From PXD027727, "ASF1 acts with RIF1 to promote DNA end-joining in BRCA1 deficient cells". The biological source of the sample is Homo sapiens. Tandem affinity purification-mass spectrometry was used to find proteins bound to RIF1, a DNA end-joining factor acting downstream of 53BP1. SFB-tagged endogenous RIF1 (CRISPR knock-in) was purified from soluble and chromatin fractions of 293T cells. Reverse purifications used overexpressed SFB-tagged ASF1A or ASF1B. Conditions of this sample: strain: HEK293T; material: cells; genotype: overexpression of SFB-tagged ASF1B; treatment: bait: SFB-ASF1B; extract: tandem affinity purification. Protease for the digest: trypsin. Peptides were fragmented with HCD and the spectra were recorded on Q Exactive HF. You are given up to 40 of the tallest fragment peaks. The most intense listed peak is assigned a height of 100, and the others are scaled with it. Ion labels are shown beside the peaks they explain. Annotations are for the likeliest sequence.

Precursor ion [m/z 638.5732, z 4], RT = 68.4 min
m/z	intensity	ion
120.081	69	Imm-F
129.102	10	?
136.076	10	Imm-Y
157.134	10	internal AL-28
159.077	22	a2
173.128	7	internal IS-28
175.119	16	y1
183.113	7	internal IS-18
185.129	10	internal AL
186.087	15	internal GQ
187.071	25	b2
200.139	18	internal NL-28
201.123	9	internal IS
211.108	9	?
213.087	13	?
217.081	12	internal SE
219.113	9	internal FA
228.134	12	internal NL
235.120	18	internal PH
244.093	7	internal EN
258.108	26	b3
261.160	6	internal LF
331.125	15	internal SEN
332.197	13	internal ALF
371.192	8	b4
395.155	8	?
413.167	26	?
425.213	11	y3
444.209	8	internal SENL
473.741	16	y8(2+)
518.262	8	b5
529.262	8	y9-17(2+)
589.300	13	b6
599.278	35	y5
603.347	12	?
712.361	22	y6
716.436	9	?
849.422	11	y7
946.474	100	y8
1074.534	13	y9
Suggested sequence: N[Deamidated]AALFALGQFSENLQPHISSYSR
Match confidence: 0.95
Theoretical neutral mass: 2550.2503 Da
Mass error: +5.2 ppm
Explained intensity: 87%
Cleavages seen: 12 of 22
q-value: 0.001
Organism: Homo sapiens